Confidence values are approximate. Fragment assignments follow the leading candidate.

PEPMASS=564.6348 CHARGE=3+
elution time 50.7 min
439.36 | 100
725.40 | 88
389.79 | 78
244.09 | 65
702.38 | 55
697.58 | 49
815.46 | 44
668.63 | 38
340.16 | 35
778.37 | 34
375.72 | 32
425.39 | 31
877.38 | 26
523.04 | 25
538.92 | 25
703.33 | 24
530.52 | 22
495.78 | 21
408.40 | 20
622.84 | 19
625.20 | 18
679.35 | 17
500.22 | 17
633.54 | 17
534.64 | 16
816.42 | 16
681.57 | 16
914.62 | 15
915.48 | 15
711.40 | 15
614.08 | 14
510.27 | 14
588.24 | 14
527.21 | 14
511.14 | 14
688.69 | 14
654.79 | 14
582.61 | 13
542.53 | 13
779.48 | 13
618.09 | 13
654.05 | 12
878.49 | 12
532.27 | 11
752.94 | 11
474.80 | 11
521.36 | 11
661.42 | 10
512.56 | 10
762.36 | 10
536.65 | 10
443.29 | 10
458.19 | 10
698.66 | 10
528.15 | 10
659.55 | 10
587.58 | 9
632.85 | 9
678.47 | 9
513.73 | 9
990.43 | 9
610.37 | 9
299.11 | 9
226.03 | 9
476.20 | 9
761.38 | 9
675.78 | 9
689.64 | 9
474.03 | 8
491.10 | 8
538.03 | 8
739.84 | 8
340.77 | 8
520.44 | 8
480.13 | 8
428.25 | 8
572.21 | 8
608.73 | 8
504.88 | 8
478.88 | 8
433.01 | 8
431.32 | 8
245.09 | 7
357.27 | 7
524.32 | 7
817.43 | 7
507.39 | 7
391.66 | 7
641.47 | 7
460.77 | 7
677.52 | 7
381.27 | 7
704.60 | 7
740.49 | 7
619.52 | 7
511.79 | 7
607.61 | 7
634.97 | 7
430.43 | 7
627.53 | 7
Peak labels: 244.09 y2, 299.11 b2, 340.16 b5++, 357.27 y3, 389.79 b6++, 408.40 y7++, 428.25 y4, 439.36 b7++, 495.78 b8++, 507.39 y9++, 588.24 y5, 632.85 b10++, 668.63 b11++, 679.35 b5, 697.58 y12++, 702.38 y6, 703.33 y6 iso1, 761.38 y13++ or b6-NH3, 778.37 b6, 779.48 b6 iso1, 815.46 y7, 816.42 y7 iso1, 877.38 b7, 878.49 b7 iso1
Shortlist:
1. (cam)-IQDHQVVINC(cam)AIPK, 0.40
2. IQDH(cam)QVVINC(cam)AIPK, 0.15
3. something else, 0.45
Same sequence; the site is what is uncertain.
Measured neutral mass: 1690.883 Da

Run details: The sample was sourced from Homo sapiens. Conditions of this sample: strain: 38HK (HPV38 E6/E7-transformed keratinocytes); material: nuclear protein extract; extract: tandem affinity purification (IgG then calmodulin). Digestion of the proteins employed trypsin. Data were collected with CID fragmentation on LTQ Orbitrap Elite. Fragment m/z values are accurate only to about 0.5.